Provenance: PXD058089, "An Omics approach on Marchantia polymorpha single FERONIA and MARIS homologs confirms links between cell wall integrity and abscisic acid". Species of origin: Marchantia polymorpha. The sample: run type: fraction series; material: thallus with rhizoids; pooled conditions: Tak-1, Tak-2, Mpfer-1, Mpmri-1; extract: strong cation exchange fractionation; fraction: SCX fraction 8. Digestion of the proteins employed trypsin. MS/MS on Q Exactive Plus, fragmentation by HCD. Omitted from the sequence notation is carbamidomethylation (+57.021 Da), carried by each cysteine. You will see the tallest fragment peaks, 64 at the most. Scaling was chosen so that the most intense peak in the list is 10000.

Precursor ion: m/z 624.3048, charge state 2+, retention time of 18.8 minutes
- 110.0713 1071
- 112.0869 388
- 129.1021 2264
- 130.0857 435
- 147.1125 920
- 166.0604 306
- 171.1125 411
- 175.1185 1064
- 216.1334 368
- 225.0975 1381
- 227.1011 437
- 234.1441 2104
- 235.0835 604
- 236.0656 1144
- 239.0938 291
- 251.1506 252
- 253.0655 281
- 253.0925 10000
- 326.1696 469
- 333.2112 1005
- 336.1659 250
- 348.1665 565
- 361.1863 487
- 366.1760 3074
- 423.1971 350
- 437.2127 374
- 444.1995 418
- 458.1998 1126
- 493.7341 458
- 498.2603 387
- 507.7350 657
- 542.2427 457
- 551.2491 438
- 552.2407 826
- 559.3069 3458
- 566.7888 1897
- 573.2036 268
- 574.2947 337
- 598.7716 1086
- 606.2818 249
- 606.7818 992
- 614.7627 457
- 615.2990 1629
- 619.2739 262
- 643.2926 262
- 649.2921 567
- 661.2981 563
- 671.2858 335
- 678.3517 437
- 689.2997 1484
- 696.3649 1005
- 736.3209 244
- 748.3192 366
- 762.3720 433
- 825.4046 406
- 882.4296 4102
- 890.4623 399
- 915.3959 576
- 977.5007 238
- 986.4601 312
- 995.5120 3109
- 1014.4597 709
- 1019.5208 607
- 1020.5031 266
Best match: DHLGEHPEVSK
How sure: high, 99%
Mods: none
Formula: C53H82N16O19
Precursor error: +0.7 ppm
Matched intensity: 80%
Bonds covered: 9 of 10
Protein's organism: Marchantia polymorpha
Peak identities: 110.07 is imm. H, 129.10 is y1-18, 130.09 is y1-17, 147.11 is y1, 171.11 is int(LG), 216.13 is y2-18, 225.10 is a2, 227.10 is int(PE), 234.14 is y2, 235.08 is b2-18, 251.15 is int(HL), 253.09 is b2, 326.17 is int(PEV), 333.21 is y3, 348.17 is b3-18, 366.18 is b3, 423.20 is b4, 437.21 is int(HLGE), 458.20 is b8^2+, 498.26 is y9^2+, 507.74 is b9^2+, 542.24 is b10-18^2+, 551.25 is b10^2+, 552.24 is b5, 559.31 is y5, 566.79 is y10^2+, 615.30 is p-18^2+, 671.29 is b6-18, 678.35 is y6-18, 689.30 is b6, 696.36 is y6, 825.40 is y7, 882.43 is y8, 915.40 is b8, 977.50 is y9-18, 986.46 is a9, 995.51 is y9, 1014.46 is b9